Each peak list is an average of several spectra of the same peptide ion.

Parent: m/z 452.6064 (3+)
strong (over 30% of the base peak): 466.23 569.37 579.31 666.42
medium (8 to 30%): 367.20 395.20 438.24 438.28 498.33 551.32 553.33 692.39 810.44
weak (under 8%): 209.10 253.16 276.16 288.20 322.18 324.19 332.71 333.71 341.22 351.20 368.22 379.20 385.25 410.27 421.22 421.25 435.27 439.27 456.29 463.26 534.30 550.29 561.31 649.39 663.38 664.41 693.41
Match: VHSALIAIIYQK
Chance of being right: 90%
Modified residues: none | Elemental formula: C64H106N16O16 | Calculated mass: 1354.7973 Da
Labelled peaks: 438.24 is y3, 551.32 is y4, 276.16 is y4++, 664.41 is y5, 332.71 is y5++, 368.22 is y6++, 395.20 is b4, 421.22 is y3-NH3, 534.30 is y4-NH3, 324.19 is y5-NH3++

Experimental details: Sample source (organism): Zea mays. Fragmentation technique: CID.